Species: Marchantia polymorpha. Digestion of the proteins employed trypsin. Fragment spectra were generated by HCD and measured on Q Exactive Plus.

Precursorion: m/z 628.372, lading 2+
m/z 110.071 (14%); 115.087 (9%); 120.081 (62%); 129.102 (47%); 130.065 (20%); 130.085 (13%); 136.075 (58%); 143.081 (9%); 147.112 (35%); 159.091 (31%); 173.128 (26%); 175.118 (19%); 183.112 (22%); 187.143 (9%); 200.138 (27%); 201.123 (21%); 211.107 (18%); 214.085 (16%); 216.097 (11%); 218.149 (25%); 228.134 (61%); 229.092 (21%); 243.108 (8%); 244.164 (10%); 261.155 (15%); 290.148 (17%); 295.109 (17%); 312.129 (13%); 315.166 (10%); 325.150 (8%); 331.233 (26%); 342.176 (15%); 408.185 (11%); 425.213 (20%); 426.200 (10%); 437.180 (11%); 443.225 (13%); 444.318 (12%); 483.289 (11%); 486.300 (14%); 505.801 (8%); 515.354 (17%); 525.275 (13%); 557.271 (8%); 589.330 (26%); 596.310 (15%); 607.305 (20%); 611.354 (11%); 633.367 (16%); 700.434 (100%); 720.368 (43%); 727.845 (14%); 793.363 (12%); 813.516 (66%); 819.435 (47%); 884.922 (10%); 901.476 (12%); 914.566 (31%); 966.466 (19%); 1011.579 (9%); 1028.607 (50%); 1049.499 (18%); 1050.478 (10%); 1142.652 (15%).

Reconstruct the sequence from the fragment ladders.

Precursor m/z 628.372, charge 2+, neutral mass 1254.729 Da.

y ions in order from the C-terminus, measured from water plus a proton (19.018):
y1 147.112: +128.094 = K
y2 218.149: +71.037 = A
y3 331.233: +113.084 = L/I
y4 444.318: +113.085 = L/I
y5 515.354: +71.036 = A
y7 700.434: +185.080 = possibly A + N, or G + Q
y8 813.516: +113.082 = L/I
y9 914.566: +101.050 = T
y10 1028.607: +114.041 = N
y11 1142.652: +114.045 = N
What is left from the last y ion to MH+: 113.08 = L/I

Stepping through the b ions from the N-terminus, beginning from a proton (1.007):
b2 228.134: +227.127 = possibly A + R, or L/I + N, or Q + V
b3 342.176: +114.042 = N
b4 443.225: +101.049 = T

So far the sequence reads LNNTL(185.080 Da)ALLAK, with masses in place of the unread parts. Each L may be isoleucine.

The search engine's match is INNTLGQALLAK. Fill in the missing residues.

185.080: GQ, 185.080 by calculation
The whole peptide comes to 1254.730 Da, against 1254.729 measured.

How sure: almost certain
Assignments: 129.102 y1-H2O | 130.085 y1-NH3 | 147.112 y1 | 200.138 a2 | 201.123 y2-NH3 | 211.107 b2-NH3 | 216.097 int NT | 218.149 y2 | 228.134 b2 | 229.092 int NN | 325.150 b3-NH3 | 331.233 y3 | 342.176 b3 | 425.213 b4-H2O | 426.200 b4-NH3 | 443.225 b4 | 444.318 y4 | 505.801 y10-H2O++ | 515.354 y5 | 700.434 y7 | 813.516 y8 | 914.566 y9 | 1011.579 y10-NH3 | 1028.607 y10 | 1142.652 y11